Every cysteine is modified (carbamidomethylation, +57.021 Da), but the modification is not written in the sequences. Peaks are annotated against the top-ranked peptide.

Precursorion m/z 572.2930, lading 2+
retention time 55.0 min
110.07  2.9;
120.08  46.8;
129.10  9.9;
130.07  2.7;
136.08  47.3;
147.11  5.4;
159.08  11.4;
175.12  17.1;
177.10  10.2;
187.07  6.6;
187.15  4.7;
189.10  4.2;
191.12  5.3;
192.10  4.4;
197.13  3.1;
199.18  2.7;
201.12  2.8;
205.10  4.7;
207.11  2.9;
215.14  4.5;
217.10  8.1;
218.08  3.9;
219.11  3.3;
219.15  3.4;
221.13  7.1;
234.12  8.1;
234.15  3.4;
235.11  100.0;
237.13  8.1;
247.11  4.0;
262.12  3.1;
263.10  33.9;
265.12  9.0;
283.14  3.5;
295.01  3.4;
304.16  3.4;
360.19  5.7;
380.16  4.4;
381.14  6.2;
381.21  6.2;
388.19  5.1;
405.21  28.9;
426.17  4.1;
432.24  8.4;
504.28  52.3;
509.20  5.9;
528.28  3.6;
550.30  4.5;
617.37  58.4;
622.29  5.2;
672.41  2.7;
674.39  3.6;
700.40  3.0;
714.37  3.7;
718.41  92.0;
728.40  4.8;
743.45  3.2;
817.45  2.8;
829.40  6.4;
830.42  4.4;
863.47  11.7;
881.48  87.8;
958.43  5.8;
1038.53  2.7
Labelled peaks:
y1	175.12
y2	304.16
y3	405.21
y4	504.28
y5	617.37
y6	718.41
y7	881.48
b2	263.10
b3	426.17
y3-NH3	388.19
y6-H2O	700.40
y7-H2O	863.47
y7-H2O²⁺	432.24
b4-H2O	509.20
b5-H2O	622.29
a2	235.11
internal TL-CO	187.15
internal TL-H2O	197.13
internal VT	201.12
internal TL	215.14
internal YT-CO	237.13
internal YT-H2O	247.11
internal YT	265.12
imm. F	120.08
imm. Y	136.08
Hits:
1) N(+0.98)FYTLVTER (confidence 99%)
Precursor error: +9.3 ppm; Order taken from the database: N1-F2

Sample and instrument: Sample species: Homo sapiens. The protease used was trypsin. Fragmentation used: HCD.